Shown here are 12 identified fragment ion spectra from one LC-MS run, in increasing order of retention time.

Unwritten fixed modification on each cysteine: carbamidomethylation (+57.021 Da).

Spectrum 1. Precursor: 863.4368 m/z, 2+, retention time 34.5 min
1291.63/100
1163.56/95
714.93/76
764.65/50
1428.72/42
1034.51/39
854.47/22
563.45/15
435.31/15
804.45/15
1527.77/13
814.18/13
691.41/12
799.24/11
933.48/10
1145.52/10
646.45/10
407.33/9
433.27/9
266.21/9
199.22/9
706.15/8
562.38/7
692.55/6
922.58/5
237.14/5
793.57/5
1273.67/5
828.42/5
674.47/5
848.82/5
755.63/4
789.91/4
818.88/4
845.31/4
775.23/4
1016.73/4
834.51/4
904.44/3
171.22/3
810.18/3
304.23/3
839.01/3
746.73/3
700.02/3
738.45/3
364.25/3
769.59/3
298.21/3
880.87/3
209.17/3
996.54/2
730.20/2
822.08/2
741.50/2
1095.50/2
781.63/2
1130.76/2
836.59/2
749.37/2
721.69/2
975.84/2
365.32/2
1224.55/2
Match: VVVHKETELEEERE
Certainty: confident, 99%
Other possibilities: none
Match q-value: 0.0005
Protein's organism: Pogona vitticeps
Precursor neutral mass: 1724.859 Da
Ions assigned: 171.22 a2, 199.22 b2, 298.21 b3, 304.23 y2, 407.33 a4, 433.27 y3, 435.31 b4, 562.38 y4, 563.45 b5, 646.45 y10++, 674.47 b6-H2O, 691.41 y5, 706.15 y11-H2O++, 714.93 y11++, 764.65 y12++, 793.57 b7, 804.45 y6, 814.18 y13++, 854.47 p-H2O++, 922.58 b8, 933.48 y7, 1034.51 y8, 1145.52 y9-H2O, 1163.56 y9, 1273.67 y10-H2O, 1291.63 y10, 1428.72 y11, 1527.77 y12

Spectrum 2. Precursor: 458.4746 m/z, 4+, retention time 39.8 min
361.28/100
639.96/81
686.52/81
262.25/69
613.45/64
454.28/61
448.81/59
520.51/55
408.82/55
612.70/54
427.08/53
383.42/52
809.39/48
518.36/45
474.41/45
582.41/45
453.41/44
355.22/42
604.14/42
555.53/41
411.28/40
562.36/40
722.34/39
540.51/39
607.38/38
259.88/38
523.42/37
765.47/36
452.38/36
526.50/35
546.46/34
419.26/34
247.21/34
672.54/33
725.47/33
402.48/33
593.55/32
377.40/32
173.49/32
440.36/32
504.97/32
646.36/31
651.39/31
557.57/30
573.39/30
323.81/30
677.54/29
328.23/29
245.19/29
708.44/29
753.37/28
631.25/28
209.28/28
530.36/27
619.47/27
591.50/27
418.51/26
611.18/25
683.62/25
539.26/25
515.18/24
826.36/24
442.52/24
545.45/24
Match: HAHGDQYKATDFVVDK
Certainty: confident, 99%
Other possibilities: none
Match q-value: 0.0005
Protein's organism: Pogona vitticeps
Precursor neutral mass: 1829.869 Da
Ions assigned: 209.28 b2, 245.19 y2-NH3, 262.25 y2, 323.81 b6++, 328.23 b3-H2O, 361.28 y3, 454.28 p-H2O++++, 504.97 b9++, 518.36 b5, 555.53 b10++, 593.55 y10++, 607.38 y5, 646.36 b6, 677.54 b12-H2O++, 686.52 b12++, 722.34 y6, 809.39 b7

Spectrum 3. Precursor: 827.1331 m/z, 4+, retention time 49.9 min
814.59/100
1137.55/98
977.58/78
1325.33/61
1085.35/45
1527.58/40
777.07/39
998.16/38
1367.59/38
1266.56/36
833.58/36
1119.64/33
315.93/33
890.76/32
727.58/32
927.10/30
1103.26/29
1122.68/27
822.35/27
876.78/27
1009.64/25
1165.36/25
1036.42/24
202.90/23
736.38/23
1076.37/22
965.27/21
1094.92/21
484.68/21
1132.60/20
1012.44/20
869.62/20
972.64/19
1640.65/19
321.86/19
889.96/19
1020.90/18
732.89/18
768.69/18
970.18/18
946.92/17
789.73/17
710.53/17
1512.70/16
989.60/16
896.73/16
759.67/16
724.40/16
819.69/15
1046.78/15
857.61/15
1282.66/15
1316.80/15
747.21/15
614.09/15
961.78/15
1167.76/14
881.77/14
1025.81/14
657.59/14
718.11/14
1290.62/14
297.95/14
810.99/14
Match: NSLVDKPFAAKEDHLLCTECYSNEYSSK
Certainty: fairly confident, 90%
Other possibilities: none
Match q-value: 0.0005
Protein's organism: Pogona vitticeps
Precursor neutral mass: 3304.503 Da
Ions assigned: 657.59 b6, 727.58 y6, 736.38 b7-H2O, 777.07 b14++, 814.59 y7, 833.58 b15++, 889.96 b16++, 970.18 b17++, 972.64 b9, 977.58 y8, 998.16 y25+++, 1020.90 b18++, 1076.37 b19-H2O++, 1085.35 b19++, 1137.55 y9, 1165.36 b20++, 1167.76 y19++, 1266.56 y10, 1282.66 b12-H2O, 1325.33 y22++, 1367.59 y11, 1527.58 y12, 1640.65 y13

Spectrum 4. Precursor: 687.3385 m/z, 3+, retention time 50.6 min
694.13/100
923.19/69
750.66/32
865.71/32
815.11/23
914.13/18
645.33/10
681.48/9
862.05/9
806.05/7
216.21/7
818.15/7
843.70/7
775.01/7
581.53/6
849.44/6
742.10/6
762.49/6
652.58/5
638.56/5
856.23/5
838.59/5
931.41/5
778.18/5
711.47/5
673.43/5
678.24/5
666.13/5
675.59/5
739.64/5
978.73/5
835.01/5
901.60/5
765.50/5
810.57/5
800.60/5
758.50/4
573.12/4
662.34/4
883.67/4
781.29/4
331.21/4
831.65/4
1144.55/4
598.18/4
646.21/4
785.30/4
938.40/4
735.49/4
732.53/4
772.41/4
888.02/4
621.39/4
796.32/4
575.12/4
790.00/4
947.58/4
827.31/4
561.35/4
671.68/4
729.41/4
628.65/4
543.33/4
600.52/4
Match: SQDTELPGAPENLTFRER
Certainty: fairly confident, 90%
Other possibilities: none
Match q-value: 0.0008
Protein's organism: Pogona vitticeps
Precursor neutral mass: 2058.994 Da
Ions assigned: 216.21 b2, 331.21 b3, 561.35 b5, 581.53 y9++, 645.33 y11++, 681.48 p-H2O+++, 694.13 y12++, 750.66 y13++, 815.11 y14++, 865.71 y15++, 914.13 y16-H2O++, 923.19 y16++

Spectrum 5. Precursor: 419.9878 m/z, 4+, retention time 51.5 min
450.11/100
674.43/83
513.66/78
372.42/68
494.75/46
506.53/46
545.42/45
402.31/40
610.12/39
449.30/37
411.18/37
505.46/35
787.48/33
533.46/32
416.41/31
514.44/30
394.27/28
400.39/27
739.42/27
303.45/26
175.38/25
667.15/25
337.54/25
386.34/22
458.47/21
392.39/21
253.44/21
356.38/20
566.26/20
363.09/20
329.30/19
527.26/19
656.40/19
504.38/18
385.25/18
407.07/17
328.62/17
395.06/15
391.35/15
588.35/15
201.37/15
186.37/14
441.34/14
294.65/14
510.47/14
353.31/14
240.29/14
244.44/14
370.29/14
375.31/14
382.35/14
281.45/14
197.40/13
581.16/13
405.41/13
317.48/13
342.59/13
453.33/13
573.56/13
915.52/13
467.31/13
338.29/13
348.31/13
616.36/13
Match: GKLSFTQQIEELKR
Certainty: confident, 98%
Other possibilities: none
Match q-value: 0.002
Protein's organism: Pogona vitticeps
Precursor neutral mass: 1675.922 Da
Ions assigned: 175.38 y1, 186.37 b2, 303.45 y2, 386.34 b4, 416.41 y3, 458.47 y7++, 533.46 b5, 545.42 y4, 616.36 b6-H2O, 674.43 y5, 787.48 y6, 915.52 y7

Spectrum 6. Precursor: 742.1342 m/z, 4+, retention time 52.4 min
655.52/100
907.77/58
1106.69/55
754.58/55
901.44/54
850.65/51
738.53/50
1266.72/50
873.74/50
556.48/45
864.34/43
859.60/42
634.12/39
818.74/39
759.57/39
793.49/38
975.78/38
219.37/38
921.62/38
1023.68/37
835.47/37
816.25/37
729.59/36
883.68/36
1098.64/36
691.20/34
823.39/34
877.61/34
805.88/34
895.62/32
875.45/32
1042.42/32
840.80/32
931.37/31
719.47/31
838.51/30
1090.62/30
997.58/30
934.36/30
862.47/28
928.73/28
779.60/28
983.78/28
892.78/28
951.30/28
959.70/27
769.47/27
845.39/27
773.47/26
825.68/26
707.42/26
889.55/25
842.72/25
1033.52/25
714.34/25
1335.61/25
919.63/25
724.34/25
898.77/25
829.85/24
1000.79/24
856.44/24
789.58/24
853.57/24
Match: FVESKSNEWIDIHNPATNEVVGRVPK
Certainty: confident, 99%
Other possibilities: none
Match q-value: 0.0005
Protein's organism: Pogona vitticeps
Precursor neutral mass: 2964.508 Da
Ions assigned: 219.37 a2, 556.48 y5, 634.12 y12++, 655.52 y6, 691.20 y13++, 754.58 y7, 759.57 y14++, 793.49 b13++, 816.25 y15++, 823.39 b22+++, 835.47 y22+++, 850.65 b14++, 864.34 y23+++, 873.74 y16++, 875.45 b23+++, 883.68 y8, 898.77 b15++, 921.62 b8, 934.36 b16++ or y25-H2O+++, 997.58 y9, 1042.42 b18++, 1090.62 b9-NH3, 1098.64 y10, 1106.69 b19++, 1266.72 y12, 1335.61 b11

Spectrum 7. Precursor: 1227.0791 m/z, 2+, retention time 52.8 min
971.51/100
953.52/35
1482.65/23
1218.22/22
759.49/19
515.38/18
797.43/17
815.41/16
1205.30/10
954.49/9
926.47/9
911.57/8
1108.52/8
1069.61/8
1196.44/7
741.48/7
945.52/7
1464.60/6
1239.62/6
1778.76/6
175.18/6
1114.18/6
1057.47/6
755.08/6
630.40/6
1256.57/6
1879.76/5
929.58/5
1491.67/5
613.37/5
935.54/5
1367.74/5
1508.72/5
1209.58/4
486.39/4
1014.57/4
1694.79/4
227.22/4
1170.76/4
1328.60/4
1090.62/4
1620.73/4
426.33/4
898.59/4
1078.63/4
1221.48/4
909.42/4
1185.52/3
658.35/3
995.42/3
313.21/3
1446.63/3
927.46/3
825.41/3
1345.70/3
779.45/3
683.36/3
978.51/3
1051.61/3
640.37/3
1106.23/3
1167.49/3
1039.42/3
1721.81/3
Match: ILAQMTGTEYMQDPDEDALRR
Certainty: confident, 99%
Other possibilities: none
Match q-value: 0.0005
Protein's organism: Pogona vitticeps
Precursor neutral mass: 2452.144 Da
Ions assigned: 175.18 y1, 227.22 b2, 313.21 y2-H2O, 515.38 y4, 613.37 y5-NH3, 640.37 b6-H2O, 658.35 b6, 741.48 y6-H2O, 755.08 y12++, 759.49 y6, 898.59 y15++, 945.52 b9, 953.52 y8-H2O, 971.51 y8, 1014.57 y17++, 1078.63 y18++, 1090.62 b10-H2O, 1108.52 b10, 1114.18 y19++, 1170.76 y20++, 1218.22 p-H2O++, 1239.62 b11, 1328.60 y11-NH3, 1345.70 y11, 1367.74 b12, 1464.60 b13-H2O, 1482.65 b13, 1491.67 y12-NH3, 1508.72 y12, 1620.73 y13-NH3, 1694.79 b15, 1721.81 y14-NH3, 1778.76 y15-NH3, 1879.76 y16-NH3

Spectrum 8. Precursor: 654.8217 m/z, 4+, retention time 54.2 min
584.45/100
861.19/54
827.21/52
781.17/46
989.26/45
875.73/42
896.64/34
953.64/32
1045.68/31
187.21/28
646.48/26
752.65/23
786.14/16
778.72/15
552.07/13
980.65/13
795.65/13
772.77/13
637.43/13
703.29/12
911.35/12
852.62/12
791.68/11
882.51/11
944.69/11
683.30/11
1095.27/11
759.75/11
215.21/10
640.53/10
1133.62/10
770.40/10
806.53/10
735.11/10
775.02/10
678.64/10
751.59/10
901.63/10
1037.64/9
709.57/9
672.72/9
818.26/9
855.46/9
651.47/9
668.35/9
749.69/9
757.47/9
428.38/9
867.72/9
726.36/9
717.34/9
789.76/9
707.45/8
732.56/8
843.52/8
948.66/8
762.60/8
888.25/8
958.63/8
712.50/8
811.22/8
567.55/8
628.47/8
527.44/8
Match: DVGGVVLANACGPCIGQWDRKDTK
Certainty: confident, 99%
Other possibilities: none
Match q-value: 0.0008
Protein's organism: Pogona vitticeps
Precursor neutral mass: 2615.258 Da
Ions assigned: 187.21 a2, 215.21 b2, 428.38 b5, 527.44 b6, 567.55 y9++, 640.53 b7, 752.65 y12++, 781.17 y13++, 861.19 y14++, 896.64 y15++, 948.66 y7, 953.64 y16++, 989.26 y17++, 1045.68 y18++, 1095.27 y19++, 1133.62 y9

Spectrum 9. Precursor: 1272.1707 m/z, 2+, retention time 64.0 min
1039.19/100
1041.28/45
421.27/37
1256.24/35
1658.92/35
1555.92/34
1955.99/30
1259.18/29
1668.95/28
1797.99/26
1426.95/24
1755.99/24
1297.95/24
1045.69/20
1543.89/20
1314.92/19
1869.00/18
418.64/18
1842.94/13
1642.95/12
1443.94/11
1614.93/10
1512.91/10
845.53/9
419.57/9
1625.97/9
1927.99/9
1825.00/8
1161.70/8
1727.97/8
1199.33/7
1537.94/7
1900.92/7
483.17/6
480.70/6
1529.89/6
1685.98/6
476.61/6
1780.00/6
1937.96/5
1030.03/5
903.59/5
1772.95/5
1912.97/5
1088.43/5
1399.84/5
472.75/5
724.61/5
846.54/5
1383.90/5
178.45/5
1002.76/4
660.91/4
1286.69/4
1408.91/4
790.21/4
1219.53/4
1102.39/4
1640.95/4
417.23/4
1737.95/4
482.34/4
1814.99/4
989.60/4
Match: ILGADTSAELEETGRVLSIGDGIAR
Certainty: fairly confident, 90%
Other possibilities: none
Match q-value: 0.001
Protein's organism: Pogona vitticeps
Precursor neutral mass: 2542.327 Da
Ions assigned: 1314.92 y13, 1426.95 y14-NH3, 1443.94 y14, 1543.89 b15, 1555.92 y15-NH3, 1614.93 a16, 1625.97 b16-NH3, 1642.95 b16, 1668.95 y16-NH3, 1685.98 y16, 1727.97 a17, 1737.95 b17-H2O, 1755.99 b17, 1797.99 y17-NH3, 1825.00 b18-H2O, 1842.94 b18, 1869.00 y18-NH3, 1955.99 b19

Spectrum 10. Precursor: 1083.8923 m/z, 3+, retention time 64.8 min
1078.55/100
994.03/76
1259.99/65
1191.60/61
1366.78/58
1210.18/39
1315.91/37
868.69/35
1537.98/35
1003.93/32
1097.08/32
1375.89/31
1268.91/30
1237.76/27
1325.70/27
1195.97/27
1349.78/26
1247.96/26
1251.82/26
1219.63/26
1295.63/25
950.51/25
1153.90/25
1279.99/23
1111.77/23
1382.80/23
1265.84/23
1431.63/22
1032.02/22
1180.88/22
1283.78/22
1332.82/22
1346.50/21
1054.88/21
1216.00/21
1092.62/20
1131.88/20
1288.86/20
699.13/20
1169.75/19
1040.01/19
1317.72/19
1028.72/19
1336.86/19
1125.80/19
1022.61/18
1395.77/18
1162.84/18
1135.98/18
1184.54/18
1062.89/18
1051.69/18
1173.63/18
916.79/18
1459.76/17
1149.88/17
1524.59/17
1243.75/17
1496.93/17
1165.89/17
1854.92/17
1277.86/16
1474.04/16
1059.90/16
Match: GVDEVTIVNILTNRNSEQRQDIAFAYQR
Certainty: fairly confident, 90%
Other possibilities: none
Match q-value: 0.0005
Protein's organism: Pogona vitticeps
Precursor neutral mass: 3248.655 Da
Ions assigned: 868.69 y7, 1111.77 y9, 1153.90 b11, 1191.60 b21++, 1237.76 b12-NH3, 1259.99 y21-H2O++, 1268.91 y21++, 1283.78 b23++, 1375.89 y23++, 1395.77 y11, 1854.92 b17

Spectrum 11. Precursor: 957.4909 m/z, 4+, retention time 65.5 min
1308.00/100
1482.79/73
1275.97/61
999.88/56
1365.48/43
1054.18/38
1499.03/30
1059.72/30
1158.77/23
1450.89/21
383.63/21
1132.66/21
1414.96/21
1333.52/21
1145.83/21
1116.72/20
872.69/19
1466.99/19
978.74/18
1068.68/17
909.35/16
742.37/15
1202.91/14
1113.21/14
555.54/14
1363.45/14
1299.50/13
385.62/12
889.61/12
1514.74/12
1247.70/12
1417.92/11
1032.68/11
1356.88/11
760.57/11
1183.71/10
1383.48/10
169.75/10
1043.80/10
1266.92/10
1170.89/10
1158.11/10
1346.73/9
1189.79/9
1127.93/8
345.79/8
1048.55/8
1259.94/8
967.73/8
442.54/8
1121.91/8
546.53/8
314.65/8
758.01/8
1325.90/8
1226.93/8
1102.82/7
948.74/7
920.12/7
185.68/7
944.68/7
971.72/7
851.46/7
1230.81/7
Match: AIAELGIYPAVDPLDSTSRIM(+15.99)DPNIVGLEHYDVAR
Certainty: fairly confident, 90%
Other possibilities: none
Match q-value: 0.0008
Protein's organism: Pogona vitticeps
Precursor neutral mass: 3825.934 Da
Ions assigned: 385.62 b4, 555.54 b6, 742.37 y13++ or y6-H2O, 758.01 y20-H2O+++, 760.57 y6, 889.61 y7, 971.72 a10, 999.88 y27+++ or b10, 1054.18 y28+++, 1059.72 y9, 1158.77 y10, 1202.91 y21++, 1308.00 y23++, 1365.48 y24++, 1414.96 y25++, 1482.79 y13, 1499.03 y27++

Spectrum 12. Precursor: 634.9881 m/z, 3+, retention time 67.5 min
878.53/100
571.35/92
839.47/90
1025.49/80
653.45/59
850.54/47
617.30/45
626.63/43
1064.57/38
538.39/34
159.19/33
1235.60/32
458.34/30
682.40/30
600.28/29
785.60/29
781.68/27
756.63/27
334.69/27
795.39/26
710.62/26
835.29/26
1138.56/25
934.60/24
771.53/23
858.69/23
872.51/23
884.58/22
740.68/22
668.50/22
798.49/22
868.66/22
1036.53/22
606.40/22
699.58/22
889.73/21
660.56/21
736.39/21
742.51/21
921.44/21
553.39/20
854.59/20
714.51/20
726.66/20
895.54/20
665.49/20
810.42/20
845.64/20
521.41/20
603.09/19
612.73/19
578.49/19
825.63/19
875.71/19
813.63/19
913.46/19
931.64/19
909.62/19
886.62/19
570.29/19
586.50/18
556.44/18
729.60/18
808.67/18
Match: REGDLPPLWWDYVTR
Certainty: confident, 99%
Other possibilities: none
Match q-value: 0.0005
Protein's organism: Pogona vitticeps
Precursor neutral mass: 1901.942 Da
Ions assigned: 159.19 immonium W, 334.69 b6++, 458.34 b4, 538.39 y4, 553.39 b5-H2O, 571.35 b5, 653.45 y5, 668.50 b6, 839.47 y6, 878.53 b8, 1025.49 y7, 1064.57 b9, 1138.56 y8, 1235.60 y9

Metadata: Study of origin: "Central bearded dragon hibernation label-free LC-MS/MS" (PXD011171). The specimen is from Pogona vitticeps. The study profiles transcriptome and proteome changes across the hibernation season in a reptile, the central bearded dragon. Brain, heart and skeletal muscle were taken from three male animals per time point; proteomics compared late hibernation with 2 months post-arousal using label-free quantification. Proteins were cut into peptides with trypsin. What were the spectra measured on? Orbitrap Fusion Lumos. Fragment m/z values are accurate only to about 0.5.